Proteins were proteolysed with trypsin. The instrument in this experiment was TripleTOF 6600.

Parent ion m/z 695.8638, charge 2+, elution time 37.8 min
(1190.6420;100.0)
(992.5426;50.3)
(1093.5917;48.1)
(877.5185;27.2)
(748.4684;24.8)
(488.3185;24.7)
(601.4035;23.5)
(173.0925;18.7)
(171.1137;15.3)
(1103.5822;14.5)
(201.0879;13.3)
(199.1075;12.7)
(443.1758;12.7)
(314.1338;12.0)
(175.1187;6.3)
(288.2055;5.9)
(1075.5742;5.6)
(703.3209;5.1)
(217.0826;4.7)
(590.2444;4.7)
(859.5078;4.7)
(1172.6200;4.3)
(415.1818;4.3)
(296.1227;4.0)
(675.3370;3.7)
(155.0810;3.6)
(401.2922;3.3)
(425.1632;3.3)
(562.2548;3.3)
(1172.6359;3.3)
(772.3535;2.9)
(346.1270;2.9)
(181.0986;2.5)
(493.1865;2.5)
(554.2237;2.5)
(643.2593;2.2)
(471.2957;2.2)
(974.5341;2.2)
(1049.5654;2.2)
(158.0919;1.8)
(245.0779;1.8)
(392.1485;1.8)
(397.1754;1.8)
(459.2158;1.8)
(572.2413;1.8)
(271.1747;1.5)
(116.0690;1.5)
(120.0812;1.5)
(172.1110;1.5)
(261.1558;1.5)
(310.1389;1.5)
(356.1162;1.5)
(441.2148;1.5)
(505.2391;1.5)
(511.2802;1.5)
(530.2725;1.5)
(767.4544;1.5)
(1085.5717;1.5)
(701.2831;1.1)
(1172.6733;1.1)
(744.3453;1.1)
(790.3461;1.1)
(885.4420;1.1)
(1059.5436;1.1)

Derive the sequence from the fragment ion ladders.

A precursor at m/z 695.8638 with charge 2+ means a neutral mass of 1389.713 Da.

y series | from C-terminus | start H2O + H+ (19.018):
y1 175.1187: +156.1009 = R
y2 288.2055: +113.0868 = L/I
y3 401.2922: +113.0867 = L/I
y4 488.3185: +87.0263 = S
y5 601.4035: +113.0850 = L/I
y6 748.4684: +147.0649 = F
y7 877.5185: +129.0501 = E
y8 992.5426: +115.0241 = D
y9 1093.5917: +101.0491 = T
y10 1190.6420: +97.0503 = P
From: last y ion; to: whole peptide (MH+); difference: 200.08 = a gap, perhaps A + E

b-ion ladder, read starting at the N-terminus, from a single proton (1.007):
b2 201.0879: +200.0806 = a gap, perhaps A + E
b? 643.2593: +442.1714 = a gap that this step does not resolve

Combined: <200.0806>PTDEFLSLLR. These steps give only the mass of each gap. Any L could be I.

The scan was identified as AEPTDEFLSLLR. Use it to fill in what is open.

AE accounts for the 200.0806 gap (calc. 200.080).
Calculated mass 1389.714 Da; observed 1389.713 Da.

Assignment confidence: 99%
Marked peaks:
ion	m/z
y1	175.1187
y2	288.2055
y3	401.2922
y4	488.3185
y5	601.4035
y6	748.4684
y7	877.5185
y8	992.5426
y9	1093.5917
y10	1190.6420
b2	201.0879
b6	643.2593
y1-NH3	158.0919
y2-NH3	271.1747
y4-NH3	471.2957
y7-H2O	859.5078
y8-H2O	974.5341
y9-H2O	1075.5742
y10-H2O	1172.6359
a2	173.0925
internal PT-CO	171.1137
internal PT-H2O	181.0986
internal PT	199.1075
internal TD	217.0826
internal DE	245.0779
internal PTD-H2O	296.1227
internal PTD	314.1338
internal TDE	346.1270
internal DEF	392.1485
internal EPTD	443.1758
internal PTDEF	590.2444
immonium F	120.0812